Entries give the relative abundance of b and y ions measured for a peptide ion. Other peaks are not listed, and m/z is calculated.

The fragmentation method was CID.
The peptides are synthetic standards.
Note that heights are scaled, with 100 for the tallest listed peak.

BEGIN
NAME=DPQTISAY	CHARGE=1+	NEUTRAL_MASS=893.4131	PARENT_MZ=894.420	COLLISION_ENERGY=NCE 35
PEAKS
713.346 <100> "b7"
555.277 <52> "b5"
642.309 <41> "b6"
442.193 <18> "b4"
682.341 <4> "y6"
779.393 <4> "y7"
341.146 <3> "b3"
554.282 <3> "y5"
453.234 <1> "y4"
END

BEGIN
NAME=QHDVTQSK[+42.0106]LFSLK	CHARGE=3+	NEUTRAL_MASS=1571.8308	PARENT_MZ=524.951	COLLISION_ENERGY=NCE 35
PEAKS
607.381 <100> "y5"
494.297 <88> "y4"
347.229 <83> "y3"
613.812 <69> "b10 2+"
483.736 <65> "b8 2+"
864.519 <61> "y7"
432.763 <48> "y7 2+"
496.792 <44> "y8 2+"
540.278 <42> "b9 2+"
713.870 <37> "b12 2+"
657.328 <34> "b11 2+"
777.487 <22> "y6"
389.247 <18> "y6 2+"
654.364 <15> "y11 2+"
709.326 <14> "b6"
260.197 <13> "y2"
355.167 <12> "b6 2+"
480.220 <12> "b4"
581.268 <12> "b5"
547.316 <11> "y9 2+"
398.683 <9> "b7 2+"
381.152 <8> "b3"
304.194 <7> "y5 2+"
796.358 <5> "b7"
966.464 <5> "b8"
240.614 <4> "b4 2+"
596.850 <3> "y10 2+"
722.893 <3> "y12 2+"
992.578 <3> "y8"
266.125 <2> "b2"
291.138 <2> "b5 2+"
247.652 <1> "y4 2+"
END

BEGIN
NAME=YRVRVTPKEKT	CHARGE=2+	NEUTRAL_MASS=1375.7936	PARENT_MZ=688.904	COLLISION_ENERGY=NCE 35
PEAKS
629.375 <100> "b10 2+"
565.327 <16> "b9 2+"
500.806 <8> "b8 2+"
607.372 <7> "y10 2+"
602.351 <4> "y5"
575.341 <2> "b4"
1057.636 <2> "y9"
END

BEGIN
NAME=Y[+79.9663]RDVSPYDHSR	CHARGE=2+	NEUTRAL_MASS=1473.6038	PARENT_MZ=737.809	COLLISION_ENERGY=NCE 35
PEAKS
1076.408 <100> "b8"
399.210 <60> "y3"
774.353 <22> "y6"
960.453 <20> "y8"
515.165 <19> "b3"
961.382 <11> "b7"
861.385 <10> "y7"
400.138 <9> "b2"
701.265 <9> "b5"
614.233 <8> "b4"
1075.480 <7> "y9"
514.237 <5> "y4"
1213.467 <5> "b9"
262.151 <3> "y2"
607.237 <3> "b9 2+"
677.300 <3> "y5"
650.753 <2> "b10 2+"
798.318 <1> "b6"
END

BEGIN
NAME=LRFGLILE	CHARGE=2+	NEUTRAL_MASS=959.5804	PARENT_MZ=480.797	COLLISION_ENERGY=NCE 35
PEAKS
700.450 <100> "b6"
813.535 <98> "b7"
261.145 <63> "y2"
407.271 <55> "b7 2+"
148.060 <24> "y1"
587.366 <22> "b5"
691.403 <17> "y6"
374.229 <14> "y3"
270.192 <12> "b2"
350.729 <8> "b6 2+"
424.255 <2> "y7 2+"
474.282 <2> "b4"
END

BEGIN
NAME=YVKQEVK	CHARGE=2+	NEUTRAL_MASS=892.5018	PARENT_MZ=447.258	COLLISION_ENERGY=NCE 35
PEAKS
631.377 <100> "y5"
648.335 <58> "b5"
246.181 <54> "y2"
263.139 <17> "b2"
747.404 <17> "b6"
503.282 <15> "y4"
147.113 <12> "y1"
316.192 <12> "y5 2+"
730.446 <12> "y6"
365.727 <7> "y6 2+"
519.293 <6> "b4"
375.224 <5> "y3"
374.205 <3> "b6 2+"
391.234 <3> "b3"
324.671 <2> "b5 2+"
END

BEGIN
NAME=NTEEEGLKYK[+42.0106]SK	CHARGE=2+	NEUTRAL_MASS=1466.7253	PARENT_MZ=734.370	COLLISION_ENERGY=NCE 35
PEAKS
865.514 <100> "y7"
567.314 <86> "y4"
994.557 <67> "y8"
695.409 <64> "y5"
1123.599 <57> "y9"
677.348 <53> "y11 2+"
626.825 <51> "y10 2+"
1234.595 <36> "b10"
1252.642 <31> "y10"
617.801 <28> "b10 2+"
404.250 <24> "y3"
562.303 <19> "y9 2+"
808.493 <17> "y6"
1064.490 <16> "b9"
773.331 <14> "b7"
1321.627 <12> "b11"
234.145 <10> "y2"
474.183 <9> "b4"
660.247 <8> "b6"
345.140 <7> "b3"
603.226 <7> "b5"
216.098 <6> "b2"
497.782 <6> "y8 2+"
901.426 <4> "b8"
433.261 <3> "y7 2+"
661.317 <2> "b11 2+"
404.750 <1> "y6 2+"
532.748 <1> "b9 2+"
END

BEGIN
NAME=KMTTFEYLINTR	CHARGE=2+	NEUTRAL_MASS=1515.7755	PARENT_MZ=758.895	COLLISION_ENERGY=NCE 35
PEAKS
779.441 <100> "y6"
908.484 <83> "y7"
503.294 <59> "y4"
616.378 <55> "y5"
390.210 <48> "y3"
738.349 <48> "b6"
1257.647 <48> "y10"
1055.552 <45> "y8"
1156.600 <31> "y9"
260.143 <21> "b2"
361.190 <17> "b3"
609.307 <17> "b5"
1241.623 <17> "b10"
694.848 <14> "y11 2+"
901.412 <14> "b7"
1014.496 <14> "b8"
1127.581 <14> "b9"
1388.688 <14> "y11"
276.167 <10> "y2"
462.238 <7> "b4"
629.327 <7> "y10 2+"
671.839 <3> "b11 2+"
END

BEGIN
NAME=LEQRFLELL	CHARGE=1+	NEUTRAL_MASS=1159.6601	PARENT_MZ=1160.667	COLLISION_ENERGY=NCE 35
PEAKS
918.541 <100> "y7"
916.489 <46> "b7"
1047.583 <34> "y8"
1029.573 <22> "b8"
674.362 <10> "b5"
527.294 <7> "b4"
787.446 <7> "b6"
790.482 <2> "y6"
END